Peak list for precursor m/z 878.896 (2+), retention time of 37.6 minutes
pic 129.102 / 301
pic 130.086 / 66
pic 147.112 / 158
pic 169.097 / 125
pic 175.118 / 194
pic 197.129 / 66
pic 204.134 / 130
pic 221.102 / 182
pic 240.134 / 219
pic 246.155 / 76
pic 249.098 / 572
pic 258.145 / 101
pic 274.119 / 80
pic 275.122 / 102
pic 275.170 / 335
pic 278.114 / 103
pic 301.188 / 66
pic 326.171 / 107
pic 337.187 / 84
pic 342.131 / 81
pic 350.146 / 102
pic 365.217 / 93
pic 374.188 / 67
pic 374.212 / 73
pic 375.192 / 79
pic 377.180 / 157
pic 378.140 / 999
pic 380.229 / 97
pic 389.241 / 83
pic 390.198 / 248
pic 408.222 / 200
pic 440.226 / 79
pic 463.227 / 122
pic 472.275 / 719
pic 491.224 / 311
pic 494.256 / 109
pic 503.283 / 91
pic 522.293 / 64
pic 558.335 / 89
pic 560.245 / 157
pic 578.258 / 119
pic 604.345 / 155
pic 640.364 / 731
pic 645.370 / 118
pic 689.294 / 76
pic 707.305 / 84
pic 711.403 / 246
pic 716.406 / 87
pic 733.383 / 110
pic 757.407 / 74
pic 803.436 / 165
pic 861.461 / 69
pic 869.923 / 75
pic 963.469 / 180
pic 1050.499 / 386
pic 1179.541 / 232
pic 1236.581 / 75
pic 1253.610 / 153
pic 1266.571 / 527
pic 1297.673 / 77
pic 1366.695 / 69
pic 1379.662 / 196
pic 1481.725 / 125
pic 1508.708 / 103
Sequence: (-17.03)-QHELSESC(+57.02)SASALQAR
Confidence in the match: near certain, 99%
Modifications: cyclisation to pyroglutamate on the N-terminus and carbamidomethylation on C8
Formula: C70H113N23O28S
Calculated mass: 1755.7846 Da
Explained intensity: 46%
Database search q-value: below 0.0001
Species: Mus musculus
Measured neutral mass: 1755.777 Da
Annotated peaks:
pic 129.102 / 301 [?]
pic 130.086 / 66 [?]
pic 147.112 / 158 [?]
pic 169.097 / 125 [?]
pic 175.118 / 194 [y1]
pic 197.129 / 66 [?]
pic 204.134 / 130 [?]
pic 221.102 / 182 [a2]
pic 240.134 / 219 [?]
pic 246.155 / 76 [y2]
pic 249.098 / 572 [b2]
pic 258.145 / 101 [?]
pic 274.119 / 80 [?]
pic 275.122 / 102 [?]
pic 275.170 / 335 [?]
pic 278.114 / 103 [?]
pic 301.188 / 66 [?]
pic 326.171 / 107 [?]
pic 337.187 / 84 [?]
pic 342.131 / 81 [?]
pic 350.146 / 102 [a3]
pic 365.217 / 93 [?]
pic 374.188 / 67 [?]
pic 374.212 / 73 [y3]
pic 375.192 / 79 [?]
pic 377.180 / 157 [?]
pic 378.140 / 999 [b3]
pic 380.229 / 97 [?]
pic 389.241 / 83 [?]
pic 390.198 / 248 [?]
pic 408.222 / 200 [?]
pic 440.226 / 79 [?]
pic 463.227 / 122 [a4]
pic 472.275 / 719 [?]
pic 491.224 / 311 [b4]
pic 494.256 / 109 [?]
pic 503.283 / 91 [?]
pic 522.293 / 64 [?]
pic 558.335 / 89 [y5]
pic 560.245 / 157 [b5-H2O]
pic 578.258 / 119 [b5]
pic 604.345 / 155 [?]
pic 640.364 / 731 [?]
pic 645.370 / 118 [y6]
pic 689.294 / 76 [b6-H2O]
pic 707.305 / 84 [b6]
pic 711.403 / 246 [?]
pic 716.406 / 87 [y7]
pic 733.383 / 110 [?]
pic 757.407 / 74 [?]
pic 803.436 / 165 [y8]
pic 861.461 / 69 [?]
pic 869.923 / 75 [?]
pic 963.469 / 180 [y9]
pic 1050.499 / 386 [y10]
pic 1179.541 / 232 [y11]
pic 1236.581 / 75 [?]
pic 1253.610 / 153 [?]
pic 1266.571 / 527 [y12]
pic 1297.673 / 77 [?]
pic 1366.695 / 69 [?]
pic 1379.662 / 196 [y13]
pic 1481.725 / 125 [?]
pic 1508.708 / 103 [y14]

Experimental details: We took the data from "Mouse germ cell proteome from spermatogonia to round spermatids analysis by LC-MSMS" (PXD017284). The sample was obtained from Mus musculus. Recorded for this sample: material: male germ cells; time: round spermatids; fraction: fraction 1. Proteolysis was carried out with trypsin. Measured on Q Exactive HF (HCD).